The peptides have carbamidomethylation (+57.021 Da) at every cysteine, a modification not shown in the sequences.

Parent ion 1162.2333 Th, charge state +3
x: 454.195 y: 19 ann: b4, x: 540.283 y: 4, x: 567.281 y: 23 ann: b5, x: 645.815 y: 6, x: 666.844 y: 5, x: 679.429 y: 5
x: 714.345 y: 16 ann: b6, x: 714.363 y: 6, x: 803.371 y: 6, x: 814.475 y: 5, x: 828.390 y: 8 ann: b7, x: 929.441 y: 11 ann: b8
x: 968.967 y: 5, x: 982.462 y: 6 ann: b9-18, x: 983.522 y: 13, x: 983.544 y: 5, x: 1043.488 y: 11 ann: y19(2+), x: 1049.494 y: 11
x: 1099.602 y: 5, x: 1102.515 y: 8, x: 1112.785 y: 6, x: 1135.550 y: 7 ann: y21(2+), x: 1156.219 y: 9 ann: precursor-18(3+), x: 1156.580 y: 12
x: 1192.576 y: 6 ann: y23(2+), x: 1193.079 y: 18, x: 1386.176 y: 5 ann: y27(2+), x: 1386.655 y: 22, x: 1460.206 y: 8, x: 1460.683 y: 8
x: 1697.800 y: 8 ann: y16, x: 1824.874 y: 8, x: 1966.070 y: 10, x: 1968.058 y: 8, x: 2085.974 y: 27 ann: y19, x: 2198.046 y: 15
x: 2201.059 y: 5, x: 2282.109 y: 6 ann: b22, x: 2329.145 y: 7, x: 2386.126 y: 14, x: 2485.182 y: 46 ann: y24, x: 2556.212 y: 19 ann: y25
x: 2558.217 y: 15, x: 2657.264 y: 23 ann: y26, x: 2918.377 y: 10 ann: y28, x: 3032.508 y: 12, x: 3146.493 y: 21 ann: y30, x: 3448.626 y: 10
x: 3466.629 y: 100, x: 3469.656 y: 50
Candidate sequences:
1) [Gln->pyro-Glu]-QQVDLFNTATGGAIM[Oxidation]LQSAAHQGDFSDVAFFAK [fairly high]
Formula: C155H230N40O50S
Matched intensity: 41%
Bond coverage: 12 of 32
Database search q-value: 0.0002
Source protein: Major capsid protein (S3_011, A0A3S8G5Y1)
Protein positions: 23-55
Residues the ladder does not order: Q1-V3, A13-I14, M15-Q17, S18-Q22, G23-K33

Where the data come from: Proteolytic enzyme: trypsin. Run on timsTOF HT.